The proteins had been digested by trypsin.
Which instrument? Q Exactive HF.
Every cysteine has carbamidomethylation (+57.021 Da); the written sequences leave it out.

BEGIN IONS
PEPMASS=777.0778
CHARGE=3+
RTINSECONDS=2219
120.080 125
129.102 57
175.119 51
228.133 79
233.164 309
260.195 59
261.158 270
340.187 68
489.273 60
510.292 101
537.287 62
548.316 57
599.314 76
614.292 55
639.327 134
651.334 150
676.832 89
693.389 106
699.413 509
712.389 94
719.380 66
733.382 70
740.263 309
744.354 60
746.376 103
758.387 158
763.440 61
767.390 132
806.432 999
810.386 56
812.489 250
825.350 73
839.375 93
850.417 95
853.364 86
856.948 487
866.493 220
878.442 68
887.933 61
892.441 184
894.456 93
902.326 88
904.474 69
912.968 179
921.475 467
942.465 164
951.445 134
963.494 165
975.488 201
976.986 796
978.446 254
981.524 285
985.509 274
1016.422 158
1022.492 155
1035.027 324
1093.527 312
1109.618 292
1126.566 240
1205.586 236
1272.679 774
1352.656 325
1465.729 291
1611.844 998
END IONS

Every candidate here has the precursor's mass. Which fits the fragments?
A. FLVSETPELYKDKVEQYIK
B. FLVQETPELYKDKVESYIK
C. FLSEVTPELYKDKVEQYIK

Result: B, FLVQETPELYKDKVESYIK. Matched b and y ion counts: 4 for A, 15 for B and 3 for C.

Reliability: almost certain, 99%
Peak annotations:
F immonium: 120.080
y1-H2O: 129.102
internal VQ: 228.133
a2: 233.164
y2: 260.195
b2: 261.158
internal PEL: 340.187
y4: 510.292
b5-H2O: 599.314
y5: 639.327
y11²⁺: 693.389
y13²⁺: 806.432
y14²⁺: 856.948
y7: 866.493
y15-NH3²⁺: 912.968
y15²⁺: 921.475
y8-H2O: 963.494
y16-NH3²⁺: 976.986
y8: 981.524
y16²⁺: 985.509
y17²⁺: 1035.027
y9: 1109.618
y10: 1272.679
y13: 1611.844